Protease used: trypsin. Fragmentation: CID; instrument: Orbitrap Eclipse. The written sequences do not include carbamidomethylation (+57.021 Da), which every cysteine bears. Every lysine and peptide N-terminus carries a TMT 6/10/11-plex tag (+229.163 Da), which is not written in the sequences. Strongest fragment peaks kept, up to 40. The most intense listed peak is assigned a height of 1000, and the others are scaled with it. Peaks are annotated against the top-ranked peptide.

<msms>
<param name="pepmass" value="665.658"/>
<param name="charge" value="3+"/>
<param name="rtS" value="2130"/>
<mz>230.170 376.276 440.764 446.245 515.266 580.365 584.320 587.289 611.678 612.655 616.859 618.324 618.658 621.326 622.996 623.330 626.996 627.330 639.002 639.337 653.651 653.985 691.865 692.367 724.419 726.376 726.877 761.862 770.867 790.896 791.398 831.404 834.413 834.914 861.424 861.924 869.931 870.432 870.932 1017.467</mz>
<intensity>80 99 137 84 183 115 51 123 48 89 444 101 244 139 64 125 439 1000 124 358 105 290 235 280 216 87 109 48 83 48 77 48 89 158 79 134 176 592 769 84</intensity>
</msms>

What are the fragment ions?
* 376.276 = y(1)
* 580.365 = y(3)
* 724.419 = y(5)
* 440.764 = y(6)++
* 584.320 = y(9)++
* 691.865 = y(12)++
* 446.245 = b(2)
* 726.376 = y(13)-H3PO4++
* 790.896 = y(14)-H3PO4++
* 515.266 = b(3)-H3PO4
* 831.404 = b(7)-H3PO4
* 1017.467 = b(9)-H3PO4
* 587.289 = b(10)-H3PO4++
* 230.170 = intact tag
* 692.367 = y(12)++ iso1
* 726.877 = y(13)-H3PO4++ iso1
* 791.398 = y(14)-H3PO4++ iso1

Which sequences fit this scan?
SES[Phospho]GGTTGERGSGFK
P(correct): 0.95

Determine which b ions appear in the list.
b2.